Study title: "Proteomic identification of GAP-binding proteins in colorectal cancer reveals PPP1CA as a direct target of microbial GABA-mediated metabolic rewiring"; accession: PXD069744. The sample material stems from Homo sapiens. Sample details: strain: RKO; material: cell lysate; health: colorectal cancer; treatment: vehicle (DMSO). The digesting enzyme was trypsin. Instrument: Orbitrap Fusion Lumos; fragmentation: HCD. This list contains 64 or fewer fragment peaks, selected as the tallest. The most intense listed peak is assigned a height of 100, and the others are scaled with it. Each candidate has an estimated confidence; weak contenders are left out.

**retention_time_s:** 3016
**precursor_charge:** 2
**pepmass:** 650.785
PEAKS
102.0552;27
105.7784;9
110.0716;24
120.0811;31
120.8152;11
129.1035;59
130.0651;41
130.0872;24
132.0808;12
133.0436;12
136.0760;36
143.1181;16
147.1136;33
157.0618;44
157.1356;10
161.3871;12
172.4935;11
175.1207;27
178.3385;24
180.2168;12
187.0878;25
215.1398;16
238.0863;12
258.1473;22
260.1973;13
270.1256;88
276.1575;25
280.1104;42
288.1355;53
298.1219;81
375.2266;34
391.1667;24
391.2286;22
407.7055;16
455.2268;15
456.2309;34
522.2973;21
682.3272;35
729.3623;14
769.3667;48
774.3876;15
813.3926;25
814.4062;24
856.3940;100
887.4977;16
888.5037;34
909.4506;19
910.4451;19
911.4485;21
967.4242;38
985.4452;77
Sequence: EWESSC[Carbamidomethyl]FVEK
ID confidence: almost certain, 99%
Mods: carbamidomethylation on C6
Molecular formula: C57H81N13O20S
Theoretical neutral mass: 1299.5442 Da
Matched intensity: 48%
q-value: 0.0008
Residues whose order the peaks leave open: E1-W2
Assigned peaks: 102.0552 = a1+, 120.0811 = imm(F), 129.1035 = y1-H2O+, 130.0872 = y1-NH3+, 133.0436 = imm(C(cam)), 147.1136 = y1+, 258.1473 = y2-H2O+, 276.1575 = y2+, 288.1355 = a2+, 298.1219 = b2-H2O+, 375.2266 = y3+, 522.2973 = y4+, 682.3272 = y5+, 769.3667 = y6+, 856.3940 = y7+, 967.4242 = y8-H2O+, 985.4452 = y8+